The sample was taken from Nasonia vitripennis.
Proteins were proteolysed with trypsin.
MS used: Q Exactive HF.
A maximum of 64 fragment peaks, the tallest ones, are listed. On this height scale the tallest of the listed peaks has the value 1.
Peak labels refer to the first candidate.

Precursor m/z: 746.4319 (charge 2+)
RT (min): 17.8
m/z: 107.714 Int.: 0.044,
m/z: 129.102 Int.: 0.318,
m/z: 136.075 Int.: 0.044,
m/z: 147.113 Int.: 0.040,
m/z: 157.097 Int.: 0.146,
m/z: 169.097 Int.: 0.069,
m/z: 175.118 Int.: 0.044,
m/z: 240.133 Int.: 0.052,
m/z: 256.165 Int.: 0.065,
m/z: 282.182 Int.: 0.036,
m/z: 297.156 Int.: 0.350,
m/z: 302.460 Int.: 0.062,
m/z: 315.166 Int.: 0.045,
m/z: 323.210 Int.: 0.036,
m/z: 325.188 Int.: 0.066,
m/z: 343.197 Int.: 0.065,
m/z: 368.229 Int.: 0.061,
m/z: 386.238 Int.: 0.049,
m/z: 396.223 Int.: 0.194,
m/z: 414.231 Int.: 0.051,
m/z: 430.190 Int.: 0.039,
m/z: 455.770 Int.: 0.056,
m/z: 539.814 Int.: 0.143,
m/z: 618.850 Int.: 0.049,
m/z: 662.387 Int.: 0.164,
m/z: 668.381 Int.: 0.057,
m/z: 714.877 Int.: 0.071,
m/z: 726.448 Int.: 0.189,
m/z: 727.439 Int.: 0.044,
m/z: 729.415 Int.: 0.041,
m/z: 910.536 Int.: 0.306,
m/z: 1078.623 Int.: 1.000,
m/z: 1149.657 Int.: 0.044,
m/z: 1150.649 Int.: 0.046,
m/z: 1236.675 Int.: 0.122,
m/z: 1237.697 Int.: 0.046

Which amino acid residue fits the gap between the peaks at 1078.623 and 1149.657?
The gap equals 71.034 and corresponds to alanine (A), which has a residue mass of 71.037.

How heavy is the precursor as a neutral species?
1490.849 Da. Working: subtract the proton mass 1.00728 from the m/z, then multiply by 2.

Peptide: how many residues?
The peptide has 15 residues.

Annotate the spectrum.
147.113: y1 +K
726.448: y6
910.536: y8 +PS
455.770: y8 2+
1078.623: y10 +PA
539.814: y10 2+
1149.657: y11 +A
618.850: y12 2+ +S
668.381: y13 2+ +V
157.097: b2 +GV
256.165: b3 +V
343.197: b4 +S
414.231: b5 +A
386.238: y3-H2O
325.188: b4-H2O
396.223: b5-H2O
129.102: a2
169.097: AP internal
240.133: APA internal
323.210: PPK internal

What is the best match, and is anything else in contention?
1) GVVSAPAPSPPKKEK [firm, 99%]

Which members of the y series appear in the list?
y1, y6, y8, y10, y11, y12 and y13.